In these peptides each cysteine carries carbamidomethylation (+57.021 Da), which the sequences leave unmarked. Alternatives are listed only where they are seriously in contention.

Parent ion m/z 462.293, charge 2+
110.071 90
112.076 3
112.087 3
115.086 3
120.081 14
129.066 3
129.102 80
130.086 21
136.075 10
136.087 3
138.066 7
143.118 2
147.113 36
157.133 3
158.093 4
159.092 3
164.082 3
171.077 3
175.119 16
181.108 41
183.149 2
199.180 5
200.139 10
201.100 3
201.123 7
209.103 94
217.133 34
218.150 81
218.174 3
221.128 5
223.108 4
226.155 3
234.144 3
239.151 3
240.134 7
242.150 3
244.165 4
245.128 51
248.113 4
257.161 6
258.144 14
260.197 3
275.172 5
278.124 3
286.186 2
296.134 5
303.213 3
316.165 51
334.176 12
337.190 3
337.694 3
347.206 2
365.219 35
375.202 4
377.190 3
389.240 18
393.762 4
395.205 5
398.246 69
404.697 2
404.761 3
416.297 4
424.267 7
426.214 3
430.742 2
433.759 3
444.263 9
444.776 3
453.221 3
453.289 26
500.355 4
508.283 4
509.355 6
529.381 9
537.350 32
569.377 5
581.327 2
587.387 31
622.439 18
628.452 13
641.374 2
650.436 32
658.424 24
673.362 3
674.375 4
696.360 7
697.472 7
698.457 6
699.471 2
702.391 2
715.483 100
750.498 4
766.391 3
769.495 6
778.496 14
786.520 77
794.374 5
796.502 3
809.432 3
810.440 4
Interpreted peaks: 147.11 y(1) +K; 303.21 y(2) +R; 416.30 y(3) +L; 529.38 y(4) +L; 628.45 y(5) +V; 715.48 y(6) +S; 786.52 y(7) +A; 393.76 y(7)^2; 209.10 b(2) +HA; 296.13 b(3) +S; 395.21 b(4) +V; 508.28 b(5) +L; 389.24 b(7)^2 +LR; 129.10 y(1)-H2O; 130.09 y(1)-NH3; 286.19 y(2)-NH3; 697.47 y(6)-H2O; 698.46 y(6)-NH3; 769.50 y(7)-NH3; 278.12 b(3)-H2O; 377.19 b(4)-H2O; 181.11 a(2); 453.29 precursor-H2O^2; 240.13 ASV-H2O internal; 258.14 ASV internal; 110.07 Imm-H; 112.09 Imm-R-NH3
Suggested sequence: HASVLLRK
Est. probability: 99%
Modifications: none
Elemental formula: C41H74N14O10
Calculated mass: 922.5712 Da
Share of listed intensity explained: 48%
Backbone bonds with an ion: 7 of 7
Measured neutral mass: 922.571 Da
Stretches of unproven order: none

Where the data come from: Conditions of this sample: run type: standard. Acquired with HCD fragmentation. Sample: chemically synthesised peptides.